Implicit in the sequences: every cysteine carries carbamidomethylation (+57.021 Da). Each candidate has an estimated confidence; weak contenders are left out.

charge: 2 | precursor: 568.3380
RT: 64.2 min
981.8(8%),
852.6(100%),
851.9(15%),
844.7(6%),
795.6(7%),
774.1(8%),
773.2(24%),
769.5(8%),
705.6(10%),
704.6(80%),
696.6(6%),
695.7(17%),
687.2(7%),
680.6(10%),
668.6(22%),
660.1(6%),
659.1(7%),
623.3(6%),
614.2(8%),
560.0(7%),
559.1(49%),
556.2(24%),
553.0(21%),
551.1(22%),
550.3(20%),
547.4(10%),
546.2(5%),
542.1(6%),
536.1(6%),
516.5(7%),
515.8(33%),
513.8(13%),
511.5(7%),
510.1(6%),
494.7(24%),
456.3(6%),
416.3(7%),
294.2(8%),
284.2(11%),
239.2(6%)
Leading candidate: FK(+8.01)GDLAEIVK(+8.01) (0.99)
Mods: a heavy SILAC label on K2 and a heavy SILAC label on K10
Calculated mass: 1134.6620 Da
Matched intensity: 31%
Bond coverage: 5 of 9
Precursor neutral mass: 1134.661 Da
Peaks accounted for:
284.2,b2
456.3,b4
559.1,precursor-H2O^2+
623.3,b6-NH3
680.6,y6
769.5,b7
795.6,y7
852.6,y8
981.8,b9

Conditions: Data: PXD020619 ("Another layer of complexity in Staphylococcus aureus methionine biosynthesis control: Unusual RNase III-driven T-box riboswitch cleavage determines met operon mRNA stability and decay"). In terms of species, the sample is from Staphylococcus aureus subsp. aureus str. Newman. The digesting enzyme was trypsin. Fragmentation by CID. Fragments were measured at unit resolution, so match them within 0.5 m/z.